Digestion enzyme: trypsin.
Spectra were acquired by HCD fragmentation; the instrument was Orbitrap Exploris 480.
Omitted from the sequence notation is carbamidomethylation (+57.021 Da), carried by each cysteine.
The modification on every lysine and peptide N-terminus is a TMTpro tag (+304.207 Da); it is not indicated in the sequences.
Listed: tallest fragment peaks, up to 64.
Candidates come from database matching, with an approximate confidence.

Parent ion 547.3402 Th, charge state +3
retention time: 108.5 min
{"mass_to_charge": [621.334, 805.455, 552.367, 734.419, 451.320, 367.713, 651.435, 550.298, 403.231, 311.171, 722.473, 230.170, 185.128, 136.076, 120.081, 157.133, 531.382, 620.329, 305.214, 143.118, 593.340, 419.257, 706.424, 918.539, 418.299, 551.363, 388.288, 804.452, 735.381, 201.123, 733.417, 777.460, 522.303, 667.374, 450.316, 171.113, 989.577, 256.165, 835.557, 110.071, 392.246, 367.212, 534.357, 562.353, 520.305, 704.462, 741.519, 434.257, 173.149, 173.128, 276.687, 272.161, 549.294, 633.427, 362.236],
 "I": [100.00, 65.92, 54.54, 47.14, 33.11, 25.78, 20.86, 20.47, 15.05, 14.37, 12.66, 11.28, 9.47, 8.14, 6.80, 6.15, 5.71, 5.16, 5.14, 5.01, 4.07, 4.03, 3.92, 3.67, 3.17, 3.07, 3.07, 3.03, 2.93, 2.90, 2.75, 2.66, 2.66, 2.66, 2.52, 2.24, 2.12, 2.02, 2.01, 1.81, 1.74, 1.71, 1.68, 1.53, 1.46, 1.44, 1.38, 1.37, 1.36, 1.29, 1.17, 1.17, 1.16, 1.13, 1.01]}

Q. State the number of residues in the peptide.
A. The peptide has 11 residues.

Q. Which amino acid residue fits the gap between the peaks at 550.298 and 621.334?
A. Gap of 71.036 observed, consistent with residue mass 71.037 for alanine (A).

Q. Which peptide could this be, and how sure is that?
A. GGMALALAVTK (0.99)

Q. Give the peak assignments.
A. b4 621.334 | b6 805.455 | y2 552.367 | b5 734.419 | y1 451.320 | y3 651.435 | b3 550.298 | y4 722.473 | int. AL 185.128 | int. AL-CO 157.133 | intact tag 305.214 | int. AV-CO 143.118 | a4 593.340 | b2 419.257 | a5 706.424 | b7 918.539 | int. VT 201.123 | a6 777.460 | a3 522.303 | int. AV 171.113 | b8 989.577 | int. ALA 256.165 | y5 835.557 | y2-H2O 534.357 | y4-H2O 704.462 | int. VT-CO 173.128 | y2^2+ 276.687 | int. AVT 272.161 | y3-H2O 633.427 | b1 362.236

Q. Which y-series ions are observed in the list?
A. y1, y2, y3, y4 and y5.